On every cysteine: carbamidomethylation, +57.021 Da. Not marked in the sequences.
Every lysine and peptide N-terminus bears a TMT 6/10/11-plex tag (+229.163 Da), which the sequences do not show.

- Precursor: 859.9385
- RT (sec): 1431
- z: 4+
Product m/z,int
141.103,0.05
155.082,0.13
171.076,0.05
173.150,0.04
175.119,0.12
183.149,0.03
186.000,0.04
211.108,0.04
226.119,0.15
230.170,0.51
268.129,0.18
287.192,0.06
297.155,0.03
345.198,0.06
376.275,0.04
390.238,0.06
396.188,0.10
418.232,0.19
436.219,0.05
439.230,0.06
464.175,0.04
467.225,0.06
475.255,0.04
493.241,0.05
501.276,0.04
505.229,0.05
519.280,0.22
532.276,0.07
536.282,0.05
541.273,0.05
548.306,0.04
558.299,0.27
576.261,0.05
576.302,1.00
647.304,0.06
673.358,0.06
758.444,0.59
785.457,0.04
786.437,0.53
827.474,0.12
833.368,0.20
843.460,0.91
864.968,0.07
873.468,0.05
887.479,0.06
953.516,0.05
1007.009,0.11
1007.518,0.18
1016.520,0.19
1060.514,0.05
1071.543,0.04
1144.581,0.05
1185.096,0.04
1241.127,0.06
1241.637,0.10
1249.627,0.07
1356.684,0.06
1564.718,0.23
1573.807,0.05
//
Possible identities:
1) GMTGPIGP[Oxidation]P[Oxidation]GP[Oxidation]AGAP[Oxidation]GDKGESGAQGLVGPTGAR (speculative, 35%)
2) something else (fair, 65%)
Precursor neutral mass: 3435.725 Da
Explained peaks: y1 at 175.119 | y5 at 501.276 | y6 at 558.299 | y9 at 827.474 | y15 at 1356.684 | y25^2 at 1241.127 | b1 at 287.192 | b2 at 418.232 | b3 at 519.280 | b4 at 576.302 | b5 at 673.358 | b6 at 786.437 | b7 at 843.460 | y6-NH3 at 541.273 | a2 at 390.238 | a4 at 548.306 | a6 at 758.444 | int GP at 155.082 | int GP[Oxidation] at 171.076 | tag ion at 230.170 | y25^2 isotope at 1241.637

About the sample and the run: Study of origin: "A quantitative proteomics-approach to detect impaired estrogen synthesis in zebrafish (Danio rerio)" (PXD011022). Source organism: Danio rerio. Tissue homogenized in urea/thiourea/CHAPS/TEAB; TCEP reduction, iodoacetamide alkylation, overnight trypsin digestion; TMT-6plex labelling and pooling; nanoLC gradient 5–95% acetonitrile, data-dependent acquisition on Q Exactive. Sample details: material: testis; time: 21 days exposure. Peptides were produced with trypsin as the protease. Instrument of acquisition: Q Exactive.